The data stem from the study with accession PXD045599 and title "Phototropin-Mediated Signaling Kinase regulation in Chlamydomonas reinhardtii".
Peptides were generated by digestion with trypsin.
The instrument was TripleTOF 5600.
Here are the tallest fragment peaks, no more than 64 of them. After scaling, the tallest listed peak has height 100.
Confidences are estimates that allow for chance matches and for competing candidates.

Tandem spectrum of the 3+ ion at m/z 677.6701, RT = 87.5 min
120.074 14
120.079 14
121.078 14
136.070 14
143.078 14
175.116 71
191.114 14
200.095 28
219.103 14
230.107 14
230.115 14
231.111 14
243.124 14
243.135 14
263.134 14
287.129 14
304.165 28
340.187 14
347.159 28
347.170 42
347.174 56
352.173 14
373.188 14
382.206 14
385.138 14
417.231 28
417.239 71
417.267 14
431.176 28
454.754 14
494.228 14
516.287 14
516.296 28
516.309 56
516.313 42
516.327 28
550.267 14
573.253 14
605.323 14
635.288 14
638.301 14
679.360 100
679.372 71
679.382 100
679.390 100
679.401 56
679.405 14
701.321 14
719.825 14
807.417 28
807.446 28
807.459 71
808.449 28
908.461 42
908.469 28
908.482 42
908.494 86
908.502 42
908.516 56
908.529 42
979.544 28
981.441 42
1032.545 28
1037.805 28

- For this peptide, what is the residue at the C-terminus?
  Arginine (R)

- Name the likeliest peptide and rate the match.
  FAQFGSDLDAATQYVLER
Conf.: 99%

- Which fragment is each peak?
  679.382 y5
175.116 y1
417.239 y3
347.174 int. AQF
347.170 b3
516.313 y4
908.482 y7
981.441 b9
304.165 y2
431.176 int. SDLD
807.446 y6
808.449 y6 13C
1032.545 y9-H2O
120.079 F immonium
191.114 a2
340.187 y5 2+
454.754 y7 2+
638.301 b6

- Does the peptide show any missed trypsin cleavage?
  None present.

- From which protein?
  ATP synthase subunit alpha (atpA, Q96550), residues 466 to 483.